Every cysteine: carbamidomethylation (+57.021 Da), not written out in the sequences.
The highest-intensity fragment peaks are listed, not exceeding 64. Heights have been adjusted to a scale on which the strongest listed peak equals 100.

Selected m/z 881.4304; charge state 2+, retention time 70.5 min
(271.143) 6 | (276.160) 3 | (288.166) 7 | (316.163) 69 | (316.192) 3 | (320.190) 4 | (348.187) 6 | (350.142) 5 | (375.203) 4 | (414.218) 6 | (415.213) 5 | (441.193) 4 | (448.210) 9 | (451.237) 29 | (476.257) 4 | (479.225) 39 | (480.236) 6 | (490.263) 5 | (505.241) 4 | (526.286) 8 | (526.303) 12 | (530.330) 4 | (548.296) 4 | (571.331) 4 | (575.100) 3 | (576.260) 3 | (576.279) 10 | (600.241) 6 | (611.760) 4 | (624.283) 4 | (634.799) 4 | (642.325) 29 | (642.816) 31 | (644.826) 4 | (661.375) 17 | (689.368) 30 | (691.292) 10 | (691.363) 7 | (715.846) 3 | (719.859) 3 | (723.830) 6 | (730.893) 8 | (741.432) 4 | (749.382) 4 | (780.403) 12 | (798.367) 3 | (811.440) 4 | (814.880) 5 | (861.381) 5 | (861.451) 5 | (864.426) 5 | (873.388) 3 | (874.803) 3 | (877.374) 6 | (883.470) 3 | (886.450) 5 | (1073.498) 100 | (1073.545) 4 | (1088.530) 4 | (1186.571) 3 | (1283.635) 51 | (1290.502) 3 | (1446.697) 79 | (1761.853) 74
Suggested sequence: MAIYPIPVWNEGDTR (confident)
Calculated monoisotopic mass: 1760.8556 Da
Mass error: -5.3 ppm
Explained intensity: 68%
Cleavages seen: 9 of 14
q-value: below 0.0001
Precursor neutral mass: 1760.846 Da
Peak labels:
ion	m/z
y2	276.160
b3	316.163
int AIY	348.187
y4	448.210
a4	451.237
b4	479.225
b5	576.279
y11++	642.325
b6	689.368
y6	691.292
y13++	780.403
y7	877.374
y9	1073.498
y10	1186.571
y11	1283.635
y12	1446.697
p	1761.853

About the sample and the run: Enzyme used for proteolysis: trypsin.